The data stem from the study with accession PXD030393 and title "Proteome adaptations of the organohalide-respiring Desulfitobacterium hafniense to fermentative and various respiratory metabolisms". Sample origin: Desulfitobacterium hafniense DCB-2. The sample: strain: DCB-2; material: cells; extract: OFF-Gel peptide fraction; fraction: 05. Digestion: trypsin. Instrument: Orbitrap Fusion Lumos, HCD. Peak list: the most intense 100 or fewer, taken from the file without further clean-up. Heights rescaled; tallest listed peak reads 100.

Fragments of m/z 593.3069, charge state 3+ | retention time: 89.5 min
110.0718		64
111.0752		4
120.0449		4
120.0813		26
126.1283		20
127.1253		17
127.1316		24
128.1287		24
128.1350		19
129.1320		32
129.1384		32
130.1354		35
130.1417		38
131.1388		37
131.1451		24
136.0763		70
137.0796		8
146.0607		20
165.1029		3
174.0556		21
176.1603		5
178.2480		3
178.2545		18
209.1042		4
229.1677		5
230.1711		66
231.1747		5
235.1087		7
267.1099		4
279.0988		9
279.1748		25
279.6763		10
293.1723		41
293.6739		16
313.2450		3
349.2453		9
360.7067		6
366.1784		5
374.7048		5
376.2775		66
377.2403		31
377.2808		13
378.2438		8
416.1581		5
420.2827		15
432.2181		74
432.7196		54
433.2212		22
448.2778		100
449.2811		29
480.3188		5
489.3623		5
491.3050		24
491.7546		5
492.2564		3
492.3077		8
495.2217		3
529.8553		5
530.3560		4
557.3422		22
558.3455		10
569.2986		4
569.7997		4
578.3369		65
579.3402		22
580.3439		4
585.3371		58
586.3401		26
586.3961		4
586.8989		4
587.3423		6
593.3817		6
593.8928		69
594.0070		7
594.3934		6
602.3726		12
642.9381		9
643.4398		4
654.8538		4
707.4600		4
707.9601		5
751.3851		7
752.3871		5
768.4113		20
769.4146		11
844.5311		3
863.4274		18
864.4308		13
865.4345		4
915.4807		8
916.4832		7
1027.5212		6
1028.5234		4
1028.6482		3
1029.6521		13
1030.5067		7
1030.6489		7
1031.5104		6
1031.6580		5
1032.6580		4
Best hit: (+229.16)-FAHYDFW(+3.99)SDK(+229.16) [good, 90%]
Modifications: a TMT 6/10/11-plex tag on the N-terminus, oxidation to kynurenine on W7 and a TMT 6/10/11-plex tag on K10 | Chemical formula: C79[13C]8H118N16[15N]2O22 | Calculated mass: 1776.8877 Da | Cleavages seen: 9 of 9 | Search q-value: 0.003 | Source protein: Radical SAM domain protein (Dhaf_3126, B8G088) | Residues: 149-158 | Protein's organism: Desulfitobacterium hafniense | Precursor neutral mass: 1776.899 Da | Order not fixed by the main ion series: none
Ions assigned: 110.07 [imm(H)]; 111.08 [imm(H)+i]; 120.08 [imm(F)]; 126.13 [reporter ion]; 127.13 [reporter ion]; 127.13 [reporter ion]; 128.13 [reporter ion]; 128.14 [reporter ion]; 129.13 [reporter ion]; 129.14 [reporter ion]; 130.14 [reporter ion]; 130.14 [reporter ion]; 131.14 [reporter ion]; 131.15 [reporter ion]; 136.08 [imm(Y)]; 137.08 [imm(Y)+i]; 209.10 [AH internal]; 230.17 [whole tag]; 231.17 [whole tag+i]; 279.10 [YD internal]; 293.17 [b3(2+)]; 293.67 [b3(2+)+i]; 349.25 [a1]; 374.70 [b4(2+)]; 376.28 [y1]; 377.24 [b1]; 377.28 [y1+i]; 378.24 [b1+i]; 416.16 [HYD internal]; 420.28 [a2]; 432.22 [b5(2+)]; 432.72 [b5(2+)+i]; 433.22 [b5(2+)+2i]; 448.28 [b2]; 449.28 [b2+i]; 491.31 [y2]; 492.31 [y2+i]; 557.34 [a3]; 558.35 [a3+i]; 578.34 [y3]; 579.34 [y3+i]; 580.34 [y3+2i]; 585.34 [b3]; 586.34 [b3+i]; 587.34 [b3+2i]; 751.39 [y4-NH3]; 752.39 [y4-NH3+i]; 768.41 [y4]; 769.41 [y4+i]; 863.43 [b5]; 864.43 [b5+i]; 865.43 [b5+2i]; 915.48 [y5]; 916.48 [y5+i]; 1030.51 [y6]; 1031.51 [y6+i]